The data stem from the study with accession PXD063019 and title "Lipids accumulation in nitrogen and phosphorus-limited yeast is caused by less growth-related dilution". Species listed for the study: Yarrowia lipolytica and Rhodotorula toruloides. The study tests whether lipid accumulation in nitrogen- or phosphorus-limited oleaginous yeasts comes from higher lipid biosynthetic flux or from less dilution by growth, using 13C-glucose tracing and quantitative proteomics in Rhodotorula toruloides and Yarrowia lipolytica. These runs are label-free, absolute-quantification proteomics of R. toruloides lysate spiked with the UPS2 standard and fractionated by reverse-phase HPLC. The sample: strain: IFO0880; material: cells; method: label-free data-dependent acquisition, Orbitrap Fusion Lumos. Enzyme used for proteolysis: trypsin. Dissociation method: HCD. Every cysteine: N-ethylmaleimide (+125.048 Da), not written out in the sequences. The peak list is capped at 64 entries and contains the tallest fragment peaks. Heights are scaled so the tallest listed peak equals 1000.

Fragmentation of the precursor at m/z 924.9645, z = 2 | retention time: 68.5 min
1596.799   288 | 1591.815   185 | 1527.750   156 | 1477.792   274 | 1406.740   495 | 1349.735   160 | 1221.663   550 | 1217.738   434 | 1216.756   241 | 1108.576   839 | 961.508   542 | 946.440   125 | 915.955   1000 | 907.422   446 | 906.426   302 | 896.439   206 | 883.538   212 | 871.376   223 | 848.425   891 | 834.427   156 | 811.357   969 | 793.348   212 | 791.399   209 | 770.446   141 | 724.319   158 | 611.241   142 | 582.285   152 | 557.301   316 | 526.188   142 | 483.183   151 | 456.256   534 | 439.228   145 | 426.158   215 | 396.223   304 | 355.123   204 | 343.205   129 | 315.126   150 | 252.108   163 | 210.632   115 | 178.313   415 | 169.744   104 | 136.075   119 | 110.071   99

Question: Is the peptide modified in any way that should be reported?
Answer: No, there is none to report.

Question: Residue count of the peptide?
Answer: Peptide length = 17 residues.

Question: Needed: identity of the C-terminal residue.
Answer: Arginine, R.

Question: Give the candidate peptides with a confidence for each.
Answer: QENAGQLFLGAYTPSPR (99%)

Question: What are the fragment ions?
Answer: 456.256 is y_4, 557.301 is y_5, 791.399 is y_7, 848.425 is y_8, 961.508 is y_9, 1108.576 is y_10, 1221.663 is y_11, 1349.735 is y_12, 1406.740 is y_13, 1477.792 is y_14, 1591.815 is y_15, 439.228 is y_4-NH3, 355.123 is b_3-NH3, 426.158 is b_4-NH3, 483.183 is b_5-NH3, 611.241 is b_6-NH3, 724.319 is b_7-NH3, 915.955 is parent-H2O++, 315.126 is internal-ENA, 136.075 is Imm-Y

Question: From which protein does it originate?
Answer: Arylalkylamine N-acetyltransferase (Rt10032_c12g4801, A0A511KMQ0, Rhodotorula toruloides), residues 39 to 55; number of other genes with the same peptide: 2.

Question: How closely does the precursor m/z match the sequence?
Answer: The calculated m/z is 924.9656, so the error is -1.2 ppm.

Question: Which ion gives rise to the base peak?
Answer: The ion at m/z 915.955 is parent-H2O++, corresponding to the whole peptide after loss of water.

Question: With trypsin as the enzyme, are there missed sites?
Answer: It has none.